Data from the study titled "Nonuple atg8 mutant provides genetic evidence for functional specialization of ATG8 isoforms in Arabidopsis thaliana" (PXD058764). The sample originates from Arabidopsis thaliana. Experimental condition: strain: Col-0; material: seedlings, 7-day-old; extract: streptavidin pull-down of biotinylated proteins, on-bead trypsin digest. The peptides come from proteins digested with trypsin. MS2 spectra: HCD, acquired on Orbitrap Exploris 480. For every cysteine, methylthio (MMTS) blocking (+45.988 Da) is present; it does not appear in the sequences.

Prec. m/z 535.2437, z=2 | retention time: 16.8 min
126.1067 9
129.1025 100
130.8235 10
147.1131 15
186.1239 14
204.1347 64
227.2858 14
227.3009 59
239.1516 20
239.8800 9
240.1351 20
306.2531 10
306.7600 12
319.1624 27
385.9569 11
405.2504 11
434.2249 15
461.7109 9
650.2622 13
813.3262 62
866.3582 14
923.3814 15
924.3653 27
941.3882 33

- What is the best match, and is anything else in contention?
  KQYDSEDGK
Assignment confidence: firm

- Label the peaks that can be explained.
  y1-H2O+: 129.10
y1+: 147.11
y2-H2O+: 186.12
y2+: 204.13
b2-H2O+: 239.15
b2-NH3+: 240.14
y3+: 319.16
y6+: 650.26
y7+: 813.33
b7+: 866.36
b8+: 923.38
y8-NH3+: 924.37
y8+: 941.39

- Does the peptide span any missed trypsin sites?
  1, after K1.

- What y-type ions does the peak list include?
  y1, y2, y3, y6, y7 and y8.

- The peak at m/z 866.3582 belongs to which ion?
  At m/z 866.3582 the ion is b7+, which denotes the first 7 residues (KQYDSED), charge 1+.